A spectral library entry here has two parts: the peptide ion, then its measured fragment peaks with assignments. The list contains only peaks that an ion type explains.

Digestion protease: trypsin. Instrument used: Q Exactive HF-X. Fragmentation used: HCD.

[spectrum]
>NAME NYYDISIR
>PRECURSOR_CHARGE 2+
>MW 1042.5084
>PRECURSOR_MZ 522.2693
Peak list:
mz:136.078 int:74 = imm(Y)
mz:173.131 int:15 = int IS-CO
mz:175.122 int:17 = y1
mz:201.126 int:13 = int IS
mz:250.122 int:100 = a2
mz:261.091 int:5 = b2-NH3
mz:278.118 int:14 = b2
mz:288.207 int:6 = y2
mz:375.240 int:20 = y3
mz:441.183 int:6 = b3
mz:488.326 int:55 = y4
mz:603.355 int:56 = y5
mz:766.420 int:96 = y6
mz:929.482 int:5 = y7
ID confidence: secure

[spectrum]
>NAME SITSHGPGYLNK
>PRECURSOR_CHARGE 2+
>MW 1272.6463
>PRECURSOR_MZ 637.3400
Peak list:
mz:110.073 int:20 = imm(H)
mz:129.104 int:88 = y1-H2O
mz:130.088 int:23 = y1-NH3
mz:147.115 int:66 = y1
mz:173.131 int:100 = a2
mz:201.126 int:44 = b2
mz:244.132 int:16 = y2-NH3
mz:261.160 int:47 = y2
mz:374.245 int:16 = y3
mz:443.239 int:32 = y8^2+
mz:486.756 int:17 = y9^2+
mz:537.280 int:45 = y10^2+
mz:583.292 int:16 = b6
mz:628.335 int:13 = precursor-H2O^2+
mz:691.386 int:24 = y6
mz:748.408 int:61 = y7
mz:885.470 int:20 = y8
mz:900.433 int:25 = b9
mz:972.503 int:17 = y9
mz:1013.518 int:23 = b10
mz:1073.550 int:29 = y10
ID confidence: secure